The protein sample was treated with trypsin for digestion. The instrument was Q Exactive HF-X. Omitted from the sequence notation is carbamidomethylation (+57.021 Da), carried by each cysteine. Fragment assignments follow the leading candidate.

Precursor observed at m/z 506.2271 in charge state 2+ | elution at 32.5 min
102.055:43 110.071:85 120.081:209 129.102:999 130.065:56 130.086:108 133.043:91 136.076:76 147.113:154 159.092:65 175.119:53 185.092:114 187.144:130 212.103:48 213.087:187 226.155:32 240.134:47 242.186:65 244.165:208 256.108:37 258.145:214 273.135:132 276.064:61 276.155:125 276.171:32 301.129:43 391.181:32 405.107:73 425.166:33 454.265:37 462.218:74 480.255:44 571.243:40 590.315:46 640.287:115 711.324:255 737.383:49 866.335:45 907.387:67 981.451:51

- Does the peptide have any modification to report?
  No, none to report.

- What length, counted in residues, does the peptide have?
  Its length is 8 residues.

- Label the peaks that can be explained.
  175.12 → y1
480.26 → y4
640.29 → y5
711.32 → y6
301.13 → b2
273.14 → a2
120.08 → imm. F
133.04 → imm. C(cam)
159.09 → imm. W

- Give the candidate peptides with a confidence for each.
  NWACFTGR, confident, 98%

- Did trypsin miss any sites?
  Count: 0.